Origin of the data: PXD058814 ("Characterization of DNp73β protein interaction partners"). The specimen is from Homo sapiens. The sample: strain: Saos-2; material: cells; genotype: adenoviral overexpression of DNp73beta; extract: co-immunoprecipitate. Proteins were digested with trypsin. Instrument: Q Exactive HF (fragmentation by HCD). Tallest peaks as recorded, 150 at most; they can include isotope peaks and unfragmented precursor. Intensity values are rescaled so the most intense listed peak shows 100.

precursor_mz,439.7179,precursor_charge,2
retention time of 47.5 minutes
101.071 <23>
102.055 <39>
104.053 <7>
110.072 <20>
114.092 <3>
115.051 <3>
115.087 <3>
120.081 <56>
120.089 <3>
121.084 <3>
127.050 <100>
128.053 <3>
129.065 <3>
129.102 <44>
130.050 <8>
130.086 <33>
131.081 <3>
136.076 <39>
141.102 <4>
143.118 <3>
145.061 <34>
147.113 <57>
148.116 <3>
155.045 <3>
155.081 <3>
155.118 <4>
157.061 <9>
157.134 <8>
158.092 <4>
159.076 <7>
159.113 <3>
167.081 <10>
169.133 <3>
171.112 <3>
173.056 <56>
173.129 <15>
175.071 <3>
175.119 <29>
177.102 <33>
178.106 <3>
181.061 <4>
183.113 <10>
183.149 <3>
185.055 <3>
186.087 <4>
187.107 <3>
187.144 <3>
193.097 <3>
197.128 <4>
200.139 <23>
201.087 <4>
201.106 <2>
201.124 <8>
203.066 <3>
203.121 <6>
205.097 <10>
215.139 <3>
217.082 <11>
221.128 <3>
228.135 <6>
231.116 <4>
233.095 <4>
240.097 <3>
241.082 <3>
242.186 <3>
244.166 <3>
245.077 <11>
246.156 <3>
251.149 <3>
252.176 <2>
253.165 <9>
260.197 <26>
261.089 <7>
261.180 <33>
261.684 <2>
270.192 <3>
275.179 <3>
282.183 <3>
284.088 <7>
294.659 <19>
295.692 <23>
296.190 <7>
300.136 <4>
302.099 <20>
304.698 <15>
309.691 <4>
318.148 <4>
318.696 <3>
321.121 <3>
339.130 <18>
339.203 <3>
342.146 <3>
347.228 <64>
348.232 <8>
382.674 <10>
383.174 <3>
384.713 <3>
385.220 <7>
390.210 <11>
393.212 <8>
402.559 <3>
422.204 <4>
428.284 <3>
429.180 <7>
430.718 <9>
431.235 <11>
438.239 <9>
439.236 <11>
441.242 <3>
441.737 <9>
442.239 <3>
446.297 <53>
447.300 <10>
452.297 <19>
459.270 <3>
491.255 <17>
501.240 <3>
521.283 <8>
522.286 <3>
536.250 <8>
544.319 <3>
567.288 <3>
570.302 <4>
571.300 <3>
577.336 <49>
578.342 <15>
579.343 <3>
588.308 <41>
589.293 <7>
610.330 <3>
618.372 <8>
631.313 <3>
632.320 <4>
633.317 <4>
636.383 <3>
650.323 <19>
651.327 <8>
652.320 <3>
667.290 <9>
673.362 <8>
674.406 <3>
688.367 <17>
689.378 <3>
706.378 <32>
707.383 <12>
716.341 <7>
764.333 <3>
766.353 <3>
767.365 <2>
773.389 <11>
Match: GDEMVSLK [99%]
Molecular formula: C36H63N9O14S
Error: -0.3 ppm
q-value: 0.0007
Protein: Heat shock protein HSP 90-alpha (HSP90AA1, P07900)
Location: 471-478
Measured neutral mass: 877.421 Da
Order not shown by the fragments: G1-D2
Interpreted peaks: imm E 102.06, imm M 104.05, y1-H2O 129.10, y1-NH3 130.09, a2 145.06, y1 147.11, y1 13C 148.12, b2-H2O 155.05, b2 173.06, y4-NH3^2 215.14, y2-H2O 242.19, y2 260.20, b3-H2O 284.09, internal-MVS-H2O 300.14, b3 302.10, internal-MVS 318.15, y3 347.23, y3 13C 348.23, y4-H2O 428.28, internal-MVSL 431.24, y4 446.30, y4 13C 447.30, y5 577.34, y5 13C 578.34, y5 13C2 579.34, y6-H2O 688.37, y6 706.38, y6 13C 707.38